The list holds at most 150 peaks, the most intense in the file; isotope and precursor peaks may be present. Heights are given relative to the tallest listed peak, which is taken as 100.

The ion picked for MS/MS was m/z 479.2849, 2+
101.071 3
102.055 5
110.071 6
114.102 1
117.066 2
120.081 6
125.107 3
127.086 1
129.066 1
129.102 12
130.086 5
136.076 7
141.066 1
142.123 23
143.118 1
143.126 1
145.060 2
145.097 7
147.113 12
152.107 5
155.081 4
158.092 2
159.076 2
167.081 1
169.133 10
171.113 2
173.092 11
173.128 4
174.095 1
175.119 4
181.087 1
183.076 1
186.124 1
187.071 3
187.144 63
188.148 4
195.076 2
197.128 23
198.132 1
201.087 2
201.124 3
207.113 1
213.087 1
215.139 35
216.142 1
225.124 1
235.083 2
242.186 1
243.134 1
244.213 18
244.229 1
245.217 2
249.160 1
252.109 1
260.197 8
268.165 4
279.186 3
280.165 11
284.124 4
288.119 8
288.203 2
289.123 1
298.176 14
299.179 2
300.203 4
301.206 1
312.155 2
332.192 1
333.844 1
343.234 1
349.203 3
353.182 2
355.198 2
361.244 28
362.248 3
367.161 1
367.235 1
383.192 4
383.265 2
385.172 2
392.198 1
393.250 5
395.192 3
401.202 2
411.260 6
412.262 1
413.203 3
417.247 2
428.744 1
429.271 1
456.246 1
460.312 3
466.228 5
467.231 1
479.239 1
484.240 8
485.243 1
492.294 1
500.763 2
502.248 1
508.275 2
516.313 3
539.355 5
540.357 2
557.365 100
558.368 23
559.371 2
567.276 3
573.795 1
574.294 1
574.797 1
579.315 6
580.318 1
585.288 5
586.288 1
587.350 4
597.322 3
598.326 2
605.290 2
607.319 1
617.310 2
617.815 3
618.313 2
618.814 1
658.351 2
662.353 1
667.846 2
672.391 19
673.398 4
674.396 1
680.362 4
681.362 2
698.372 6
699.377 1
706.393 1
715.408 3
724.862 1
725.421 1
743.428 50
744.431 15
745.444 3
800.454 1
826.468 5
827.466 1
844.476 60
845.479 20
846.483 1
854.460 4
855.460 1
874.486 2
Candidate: ITADPVTLK, 99%
Molecular formula: C43H76N10O14; Error: +1.0 ppm; Explained intensity: 73%; Bond coverage: 8 of 8; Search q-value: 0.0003; Measured neutral mass: 956.555 Da
Fragment ions: y1-H2O = 129.102; y1-NH3 = 130.086; int TA-CO = 145.097; y1 = 147.113; int TA-H2O = 155.081; int AD-CO = 159.076; int TA = 173.092; int VT-CO = 173.128; int TA isotope = 174.095; int AD = 187.071; a2 = 187.144; a2 isotope = 188.148; b2-H2O = 197.128; b2-H2O isotope = 198.132; int VT = 201.124; int DP = 213.087; b2 = 215.139; b2 isotope = 216.142; y2-H2O = 242.186; y2 = 260.197; b3-H2O = 268.165; y5++ = 279.186; int PVT-H2O = 280.165; int ADP = 284.124; int TAD = 288.119; int TAD isotope = 289.123; int PVT = 298.176; int PVT isotope = 299.179; int DPV = 312.155; y3-H2O = 343.234; y3 = 361.244; y3 isotope = 362.248; b4-H2O = 383.192; int TADP = 385.172; b4 = 401.202; int PVTL = 411.260; int PVTL isotope = 412.262; int DPVT = 413.203; y4 = 460.312; y5-H2O = 539.355; y5-H2O isotope = 540.357; y5 = 557.365; y5 isotope = 558.368; y5 2nd isotope = 559.371; b6-H2O = 579.315; b6-H2O isotope = 580.318; b6 = 597.322; b6 isotope = 598.326; y6 = 672.391; y6 isotope = 673.398; y6 2nd isotope = 674.396; b7-H2O = 680.362; b7-H2O isotope = 681.362; b7 = 698.372; b7 isotope = 699.377; y7-H2O = 725.421; y7 = 743.428; y7 isotope = 744.431; y8-H2O = 826.468; y8-H2O isotope = 827.466; y8 = 844.476; y8 isotope = 845.479; y8 2nd isotope = 846.483

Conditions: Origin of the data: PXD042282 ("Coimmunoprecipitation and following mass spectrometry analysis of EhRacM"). The sample analysed here came from Entamoeba histolytica HM-1:IMSS. Sample details: strain: HM-1:IMSS; material: trophozoites; genotype: empty vector (pEhEx-HA mock); treatment: DSP crosslinking; medium: BIS medium; extract: anti-HA co-immunoprecipitation eluate. Peptides were produced with trypsin as the protease. For these measurements the instrument was Orbitrap Fusion Lumos.